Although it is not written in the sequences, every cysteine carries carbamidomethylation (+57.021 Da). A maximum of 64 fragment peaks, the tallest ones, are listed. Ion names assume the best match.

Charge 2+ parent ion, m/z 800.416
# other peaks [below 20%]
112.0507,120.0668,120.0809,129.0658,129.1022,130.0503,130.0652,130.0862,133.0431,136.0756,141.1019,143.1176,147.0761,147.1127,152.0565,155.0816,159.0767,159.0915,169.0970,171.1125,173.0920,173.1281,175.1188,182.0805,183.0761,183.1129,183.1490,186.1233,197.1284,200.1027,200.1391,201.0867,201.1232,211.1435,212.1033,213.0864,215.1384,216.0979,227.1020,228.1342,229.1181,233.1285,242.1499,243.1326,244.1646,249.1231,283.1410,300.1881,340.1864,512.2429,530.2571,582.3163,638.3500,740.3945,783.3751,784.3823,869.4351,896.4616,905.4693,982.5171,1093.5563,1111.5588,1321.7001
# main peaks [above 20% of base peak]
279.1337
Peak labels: 279.13 is y2, 136.08 is immonium Y, 1111.56 is b10, 1321.70 is b12, 183.15 is int. PI-CO, 869.44 is b8, 982.52 is b9, 530.26 is b5, 243.13 is int. EL, 340.19 is int. PEL, 1093.56 is b10-H2O, 215.14 is int. EL-CO, 227.10 is int. EP, 582.32 is int. PELLE, 211.14 is int. PI, 216.10 is b2, 182.08 is y1, 186.12 is int. GK, 512.24 is b5-H2O
Proposed peptide: TNGKEPELLEPIPY [98%]
Explained intensity: 58%
Cleavages seen: 7 of 13
Protein match: Large ribosomal subunit protein eL21 (Rpl21, O09167)
Location: 143-156
Protein's organism: Mus musculus
Precursor neutral mass: 1598.817 Da
Termini: one end was not made by the enzyme
Order not shown by the fragments: T1-N2, G3-E5, P6-L8, P11-I12

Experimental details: Material from Mus musculus was analysed. The study asks how deficiency of insulin-degrading enzyme (IDE) affects protein homeostasis and the unfolded protein response in pancreatic beta cells. Islets from three IDE knockout and three wild-type non-obese diabetic (NOD) mice were compared by label-free proteomics, each sample injected three times. Experimental condition: strain: NOD; material: pancreatic islets. Enzyme: trypsin. Instrument used: timsTOF. Multiply charged fragments may be listed at their singly charged m/z, since the data were charge-deconvoluted.